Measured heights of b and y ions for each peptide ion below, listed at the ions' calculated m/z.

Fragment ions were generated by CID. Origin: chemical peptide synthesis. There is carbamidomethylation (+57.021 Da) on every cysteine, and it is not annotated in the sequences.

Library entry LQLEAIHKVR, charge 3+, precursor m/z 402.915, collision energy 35
picco 175.119 int. 1.1 "y1"
picco 242.150 int. 22.7 "b2"
picco 270.174 int. 1.4 "y4^2"
picco 274.187 int. 0.7 "y2"
picco 326.716 int. 0.7 "y5^2"
picco 355.234 int. 2.0 "b3"
picco 362.235 int. 4.5 "y6^2"
picco 426.756 int. 10.2 "y7^2"
picco 483.298 int. 100.0 "y8^2"
picco 484.277 int. 69.1 "b4"
picco 516.814 int. 0.4 "b9^2"
picco 539.341 int. 9.2 "y4"
picco 547.327 int. 20.4 "y9^2"
picco 555.314 int. 1.3 "b5"
picco 652.425 int. 0.2 "y5"
picco 668.398 int. 0.1 "b6"
picco 723.462 int. 0.4 "y6"
picco 852.505 int. 0.1 "y7"
picco 965.589 int. 0.1 "y8"

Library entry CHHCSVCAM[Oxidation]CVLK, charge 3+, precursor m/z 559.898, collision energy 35
picco 180.136 int. 0.8 "y3^2"
picco 218.082 int. 1.3 "b3^2"
picco 260.152 int. 13.5 "y4^2"
picco 260.197 int. 13.5 "y2"
picco 298.097 int. 14.4 "b2"
picco 341.613 int. 19.5 "b5^2"
picco 359.265 int. 7.2 "y3"
picco 369.188 int. 11.6 "y6^2"
picco 391.147 int. 50.4 "b6^2"
picco 435.156 int. 16.1 "b3"
picco 449.203 int. 44.7 "y7^2"
picco 471.162 int. 54.0 "b7^2"
picco 498.737 int. 10.6 "y8^2"
picco 506.681 int. 30.0 "b8^2"
picco 519.296 int. 17.9 "y4"
picco 542.253 int. 70.5 "y9^2"
picco 580.199 int. 12.0 "b9^2"
picco 595.186 int. 5.7 "b4"
picco 622.269 int. 11.8 "y10^2"
picco 660.214 int. 12.2 "b10^2"
picco 666.331 int. 24.2 "y5"
picco 682.218 int. 13.7 "b5"
picco 690.798 int. 14.7 "y11^2"
picco 709.748 int. 23.5 "b11^2"
picco 737.368 int. 51.5 "y6"
picco 759.328 int. 4.7 "y12^2"
picco 766.290 int. 40.6 "b12^2"
picco 781.287 int. 24.0 "b6"
picco 897.399 int. 100.0 "y7"
picco 941.318 int. 1.5 "b7"
picco 996.468 int. 5.5 "y8"
picco 1012.355 int. 0.9 "b8"
picco 1083.500 int. 1.5 "y9"
picco 1159.390 int. 0.5 "b9"
picco 1243.530 int. 0.1 "y10"

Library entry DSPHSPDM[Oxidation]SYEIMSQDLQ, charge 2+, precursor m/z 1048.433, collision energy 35
picco 300.119 int. 0.5 "b3"
picco 375.187 int. 3.6 "y3"
picco 437.178 int. 2.6 "b4"
picco 503.246 int. 5.8 "y4"
picco 524.210 int. 5.3 "b5"
picco 567.214 int. 0.8 "b10^2"
picco 590.278 int. 22.2 "y5"
picco 621.263 int. 1.6 "b6"
picco 631.735 int. 1.7 "b11^2"
picco 688.277 int. 5.1 "b12^2"
picco 721.319 int. 22.8 "y6"
picco 736.290 int. 5.5 "b7"
picco 753.797 int. 5.7 "b13^2"
picco 797.313 int. 4.9 "b14^2"
picco 834.403 int. 16.9 "y7"
picco 861.343 int. 10.8 "b15^2"
picco 883.325 int. 9.8 "b8"
picco 918.856 int. 46.1 "b16^2"
picco 947.403 int. 60.7 "y16^2"
picco 963.445 int. 11.0 "y8"
picco 970.357 int. 8.6 "b9"
picco 975.398 int. 100.0 "b17^2"
picco 990.919 int. 26.1 "y17^2"

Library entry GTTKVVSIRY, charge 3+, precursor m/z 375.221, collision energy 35
picco 159.076 int. 11.9 "b2"
picco 169.595 int. 0.1 "y2^2"
picco 182.081 int. 6.0 "y1"
picco 226.137 int. 4.3 "y3^2"
picco 244.147 int. 1.3 "b5^2"
picco 260.124 int. 0.9 "b3"
picco 269.653 int. 28.5 "y4^2"
picco 293.682 int. 34.7 "b6^2"
picco 319.187 int. 14.7 "y5^2"
picco 337.198 int. 6.8 "b7^2"
picco 338.182 int. 9.4 "y2"
picco 368.721 int. 1.2 "y6^2"
picco 388.219 int. 1.7 "b4"
picco 393.740 int. 2.1 "b8^2"
picco 432.769 int. 5.9 "y7^2"
picco 451.266 int. 19.1 "y3"
picco 471.790 int. 9.7 "b9^2"
picco 483.293 int. 100.0 "y8^2"
picco 487.287 int. 17.8 "b5"
picco 533.816 int. 7.1 "y9^2"
picco 538.298 int. 76.9 "y4"
picco 586.356 int. 12.6 "b6"
picco 637.367 int. 4.7 "y5"
picco 673.388 int. 1.9 "b7"
picco 736.435 int. 0.7 "y6"

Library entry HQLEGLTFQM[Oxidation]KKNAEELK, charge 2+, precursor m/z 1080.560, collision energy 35
picco 379.209 int. 6.5 "b3"
picco 389.239 int. 10.7 "y3"
picco 508.251 int. 60.6 "b4"
picco 518.282 int. 15.8 "y4"
picco 553.797 int. 3.1 "y9^2"
picco 565.273 int. 17.9 "b5"
picco 589.319 int. 51.4 "y5"
picco 665.335 int. 22.9 "b11^2"
picco 678.357 int. 61.7 "b6"
picco 691.361 int. 3.2 "y11^2"
picco 703.362 int. 75.8 "y6"
picco 729.382 int. 14.1 "b12^2"
picco 779.405 int. 41.1 "b7"
picco 786.404 int. 13.9 "b13^2"
picco 831.457 int. 79.1 "y7"
picco 891.459 int. 4.3 "y15^2"
picco 926.473 int. 42.5 "b8"
picco 959.552 int. 41.4 "y8"
picco 1007.507 int. 41.3 "b17^2"
picco 1054.532 int. 100.0 "b9"

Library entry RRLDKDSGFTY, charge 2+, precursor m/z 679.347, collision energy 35
picco 283.129 int. 14.6 "y2"
picco 313.210 int. 12.0 "b2"
picco 335.211 int. 7.3 "b5^2"
picco 392.725 int. 100.0 "b6^2"
picco 409.190 int. 4.9 "y7^2"
picco 426.294 int. 7.8 "b3"
picco 430.197 int. 2.9 "y3"
picco 436.241 int. 4.8 "b7^2"
picco 464.752 int. 4.9 "b8^2"
picco 466.703 int. 1.9 "y8^2"
picco 487.219 int. 0.6 "y4"
picco 523.245 int. 4.8 "y9^2"
picco 538.286 int. 25.8 "b9^2"
picco 541.320 int. 65.3 "b4"
picco 574.251 int. 24.0 "y5"
picco 588.810 int. 53.9 "b10^2"
picco 601.296 int. 3.3 "y10^2"
picco 669.415 int. 34.7 "b5"
picco 689.278 int. 1.6 "y6"
picco 784.442 int. 58.3 "b6"
picco 817.373 int. 91.1 "y7"
picco 871.474 int. 1.4 "b7"
picco 928.496 int. 1.7 "b8"
picco 932.400 int. 4.3 "y8"
picco 1045.484 int. 5.1 "y9"
picco 1075.564 int. 0.6 "b9"
picco 1176.612 int. 6.0 "b10"
picco 1201.585 int. 1.5 "y10"